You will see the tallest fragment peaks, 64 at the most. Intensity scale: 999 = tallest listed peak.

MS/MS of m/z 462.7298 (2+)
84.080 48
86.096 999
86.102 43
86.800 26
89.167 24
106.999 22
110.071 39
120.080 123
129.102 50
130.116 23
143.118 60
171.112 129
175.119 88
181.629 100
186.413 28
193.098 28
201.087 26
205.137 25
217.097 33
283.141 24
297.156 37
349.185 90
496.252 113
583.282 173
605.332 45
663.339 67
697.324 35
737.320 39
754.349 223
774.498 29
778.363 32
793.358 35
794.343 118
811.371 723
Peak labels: 175.119 y1, 349.185 y3, 496.252 y4, 583.282 y5, 697.324 y6, 754.349 y7, 811.371 y8, 171.112 b2, 283.141 y5-H2O++, 737.320 y7-NH3, 793.358 y8-H2O, 794.343 y8-NH3, 143.118 a2, 86.096 immonium L/I, 120.080 immonium F
Likeliest peptide: IGGNSFSSR
Estimated confidence: firm
Other contenders: none in contention
Modified residues: none
Chemical formula: C38H61N13O14
Precursor mass error: -1.1 ppm
Intensity explained: 80%
Backbone bonds with an ion: 7 of 8
Measured neutral mass: 923.445 Da
Order not fixed by the main ion series: none

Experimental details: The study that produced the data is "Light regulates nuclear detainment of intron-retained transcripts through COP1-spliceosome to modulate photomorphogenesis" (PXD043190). The sample under study is from Arabidopsis thaliana. Sample details: genotype: DCS3 overexpression (HA tag); treatment: immunoprecipitation bait DCS3 (HA tag). Proteolysis: trypsin. Recorded with HCD fragmentation (instrument: Orbitrap Fusion).